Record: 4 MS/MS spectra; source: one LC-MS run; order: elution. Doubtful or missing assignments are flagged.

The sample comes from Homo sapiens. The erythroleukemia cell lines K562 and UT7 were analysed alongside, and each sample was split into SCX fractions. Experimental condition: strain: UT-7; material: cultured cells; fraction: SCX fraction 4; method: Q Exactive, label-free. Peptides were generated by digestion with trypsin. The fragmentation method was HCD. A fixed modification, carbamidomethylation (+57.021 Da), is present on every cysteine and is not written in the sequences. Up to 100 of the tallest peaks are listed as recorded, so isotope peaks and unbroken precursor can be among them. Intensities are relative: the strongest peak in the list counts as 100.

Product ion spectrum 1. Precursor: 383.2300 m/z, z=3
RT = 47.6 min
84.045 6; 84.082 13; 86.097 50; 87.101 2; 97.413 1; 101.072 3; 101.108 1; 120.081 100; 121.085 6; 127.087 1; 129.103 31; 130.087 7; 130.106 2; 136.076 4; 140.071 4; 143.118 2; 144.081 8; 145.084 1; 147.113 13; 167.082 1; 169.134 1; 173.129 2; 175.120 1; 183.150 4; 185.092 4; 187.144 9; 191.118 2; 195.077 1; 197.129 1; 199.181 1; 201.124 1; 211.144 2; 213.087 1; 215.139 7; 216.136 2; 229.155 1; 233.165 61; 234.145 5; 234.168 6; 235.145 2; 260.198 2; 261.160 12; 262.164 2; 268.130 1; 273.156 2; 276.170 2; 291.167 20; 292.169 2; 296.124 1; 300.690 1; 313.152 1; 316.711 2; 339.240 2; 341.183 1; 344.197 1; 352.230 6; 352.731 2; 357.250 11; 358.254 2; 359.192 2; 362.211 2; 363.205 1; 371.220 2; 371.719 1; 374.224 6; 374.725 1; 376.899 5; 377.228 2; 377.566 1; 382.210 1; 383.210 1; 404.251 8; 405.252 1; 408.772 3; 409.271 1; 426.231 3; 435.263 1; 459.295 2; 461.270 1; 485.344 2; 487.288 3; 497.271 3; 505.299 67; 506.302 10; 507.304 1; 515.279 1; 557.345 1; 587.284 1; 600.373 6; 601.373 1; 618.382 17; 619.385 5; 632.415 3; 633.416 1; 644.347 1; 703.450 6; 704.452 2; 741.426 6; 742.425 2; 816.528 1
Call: QTTLAFKPIK picked at isotope +1 [0.75]; Q(deam)TTLAFKPIK [0.15]
Measured neutral mass: 1146.668 Da (M+1 peak)
Explained peaks (first sequence): 84.05 (immonium Q-NH3) | 84.08 (immonium K-NH3) | 86.10 (immonium L/I) | 87.10 (immonium L/I isotope) | 101.07 (a1) | 101.11 (immonium K) | 120.08 (immonium F) | 121.09 (immonium F isotope) | 129.10 (y1-H2O) | 130.09 (y1-NH3) | 130.11 (y1-H2O isotope) | 147.11 (y1) | 183.15 (int PI-CO) | 187.14 (int TL-CO) | 197.13 (int TL-H2O) | 211.14 (int PI) | 213.09 (b2-NH3) | 215.14 (int TL) | 260.20 (y2) | 276.17 (int FK) | 313.15 (b3-H2O) | 316.71 (y5++) | 339.24 (y3-H2O) | 352.23 (y6++) | 352.73 (y6++ isotope) | 357.25 (y3) | 358.25 (y3 isotope) | 376.90 (prec-H2O+++) | 377.23 (prec-NH3+++) | 377.57 (prec-NH3+++ isotope) | 408.77 (y7++) | 409.27 (y7++ isotope) | 426.23 (b4-H2O) | 459.30 (y8++) | 485.34 (y4) | 487.29 (a5) | 497.27 (b5-H2O) | 515.28 (b5) | 632.42 (y5) | 633.42 (y5 isotope) | 644.35 (b6-H2O) | 703.45 (y6) | 704.45 (y6 isotope) | 816.53 (y7)

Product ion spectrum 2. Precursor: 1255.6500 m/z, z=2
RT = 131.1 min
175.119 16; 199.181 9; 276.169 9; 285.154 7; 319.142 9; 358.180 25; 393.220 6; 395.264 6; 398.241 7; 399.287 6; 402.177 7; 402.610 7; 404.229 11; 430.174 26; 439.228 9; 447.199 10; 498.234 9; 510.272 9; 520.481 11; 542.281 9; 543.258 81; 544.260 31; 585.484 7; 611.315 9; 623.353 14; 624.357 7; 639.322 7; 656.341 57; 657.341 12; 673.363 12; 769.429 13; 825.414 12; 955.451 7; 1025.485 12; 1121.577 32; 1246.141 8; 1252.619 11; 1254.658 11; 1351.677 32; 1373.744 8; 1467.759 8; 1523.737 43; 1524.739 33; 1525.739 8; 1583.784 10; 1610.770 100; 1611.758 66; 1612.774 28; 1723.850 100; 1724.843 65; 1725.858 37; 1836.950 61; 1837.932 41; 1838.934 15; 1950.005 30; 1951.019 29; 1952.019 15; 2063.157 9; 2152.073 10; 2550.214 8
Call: QFGNILILSGDVNLAESDLAYTR picked at isotope +1 [0.90]
Monoisotopic mass: 2508.2860 Da
Measured neutral mass: 2509.285 Da (M+1 peak)
Explained peaks: 175.12 (y1) | 276.17 (y2) | 285.15 (int GNI) | 319.14 (int FGN) | 398.24 (int GNIL) | 430.17 (b4-NH3) | 439.23 (y3) | 447.20 (b4) | 510.27 (y4) | 542.28 (b5-H2O) | 543.26 (b5-NH3) | 544.26 (b5-NH3 isotope) | 623.35 (y5) | 624.36 (y5 isotope) | 656.34 (b6-NH3) | 657.34 (b6-NH3 isotope) | 673.36 (b6) | 769.43 (b7-NH3) | 825.41 (y7) | 1025.49 (y9) | 1246.14 (prec-H2O++) | 1252.62 (y11) | 1351.68 (y12) | 1467.76 (b14-NH3) | 1523.74 (y14) | 1524.74 (y14 isotope) | 1525.74 (y14 2nd isotope) | 1610.77 (y15) | 1723.85 (y16) | 1724.84 (y16 isotope) | 1725.86 (y16 2nd isotope) | 1836.95 (y17) | 1950.01 (y18) | 1951.02 (y18 isotope) | 1952.02 (y18 2nd isotope)

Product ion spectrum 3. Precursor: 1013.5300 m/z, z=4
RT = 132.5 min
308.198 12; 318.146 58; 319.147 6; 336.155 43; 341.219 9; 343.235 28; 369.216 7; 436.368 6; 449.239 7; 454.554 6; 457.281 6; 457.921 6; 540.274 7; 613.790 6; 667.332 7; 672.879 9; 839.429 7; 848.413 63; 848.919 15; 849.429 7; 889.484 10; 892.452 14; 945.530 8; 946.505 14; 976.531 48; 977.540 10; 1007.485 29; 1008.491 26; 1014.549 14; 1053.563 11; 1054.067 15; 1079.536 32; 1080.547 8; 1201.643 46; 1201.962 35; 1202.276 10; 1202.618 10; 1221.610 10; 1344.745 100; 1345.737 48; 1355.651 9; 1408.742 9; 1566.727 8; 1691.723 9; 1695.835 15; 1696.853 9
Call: STFLPPLPTSVQNLAHPPEVVLTDFQTLDGSQYNPVK picked at isotope +1 [0.60]
Measured neutral mass: 4050.091 Da (M+1 peak)
Explained peaks: 308.20 (int LPP) | 318.15 (b3-H2O) | 319.15 (b3-H2O isotope) | 336.16 (b3) | 343.24 (y3) | 449.24 (b4) | 457.28 (y4) | 892.45 (y8) | 1007.49 (y9) | 1008.49 (y9 isotope) | 1221.61 (y11)

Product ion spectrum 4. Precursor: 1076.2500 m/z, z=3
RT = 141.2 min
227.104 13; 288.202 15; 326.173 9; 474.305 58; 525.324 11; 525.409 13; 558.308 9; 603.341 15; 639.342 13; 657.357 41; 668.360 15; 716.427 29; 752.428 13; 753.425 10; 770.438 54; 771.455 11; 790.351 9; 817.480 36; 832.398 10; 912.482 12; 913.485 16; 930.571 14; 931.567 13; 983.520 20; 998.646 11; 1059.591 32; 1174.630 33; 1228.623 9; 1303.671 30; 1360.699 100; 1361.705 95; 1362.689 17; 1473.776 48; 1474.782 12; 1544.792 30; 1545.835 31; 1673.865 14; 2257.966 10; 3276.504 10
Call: AQVTSGLLPFPEVTLQALGEDEITLESVLR picked at isotope +1 [0.90]
Monoisotopic mass: 3224.7180 Da
Measured neutral mass: 3225.728 Da (M+1 peak)
Explained peaks: 227.10 (int PE) | 288.20 (y2) | 326.17 (int PEV) | 474.31 (y4) | 603.34 (y5) | 639.34 (b7-H2O) | 657.36 (b7) | 668.36 (int PEVTLQ) | 716.43 (y6) | 752.43 (b8-H2O) | 753.43 (b8-H2O isotope) | 770.44 (b8) | 817.48 (y7) | 930.57 (y8) | 931.57 (y8 isotope) | 1059.59 (y9) | 1174.63 (y10) | 1228.62 (y22++) | 1303.67 (y11) | 1360.70 (y12) | 1361.71 (y12 isotope) | 1473.78 (y13) | 1474.78 (y13 isotope) | 1544.79 (y14)